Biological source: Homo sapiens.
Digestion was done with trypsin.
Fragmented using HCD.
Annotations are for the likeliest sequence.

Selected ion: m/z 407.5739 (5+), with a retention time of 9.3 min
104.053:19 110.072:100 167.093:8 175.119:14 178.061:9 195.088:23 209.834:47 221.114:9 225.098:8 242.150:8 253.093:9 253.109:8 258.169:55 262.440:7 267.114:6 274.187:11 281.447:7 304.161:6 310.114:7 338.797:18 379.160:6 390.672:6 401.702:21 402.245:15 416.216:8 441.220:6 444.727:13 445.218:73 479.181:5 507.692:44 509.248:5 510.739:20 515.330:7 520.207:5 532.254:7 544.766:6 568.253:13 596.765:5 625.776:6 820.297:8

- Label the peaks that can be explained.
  {"104.053": "immonium M", "110.072": "immonium H", "167.093": "a2", "175.119": "y1", "195.088": "b2", "225.098": "int(HS)", "253.093": "int(HD)", "262.440": "b8³⁺", "281.447": "b9³⁺", "310.114": "b3", "338.797": "b11³⁺", "401.702": "y6²⁺", "445.218": "y7²⁺", "507.692": "b11²⁺", "510.739": "y8²⁺", "568.253": "y9²⁺", "596.765": "y10²⁺"}

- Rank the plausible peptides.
  GHDGGHSHGGDMSN(deam)RPVC(cam)R (secure, 99%)

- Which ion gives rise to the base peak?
  You are looking at immonium H at m/z 110.072, which corresponds to the immonium ion of histidine.

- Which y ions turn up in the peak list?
  y1, y6, y7, y8, y9 and y10.

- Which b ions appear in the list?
  b2, b3, b8, b9 and b11.

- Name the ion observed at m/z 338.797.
  The ion at m/z 338.797 is b11³⁺, corresponding to the first 11 residues (GHDGGHSHGGD), charge 3+.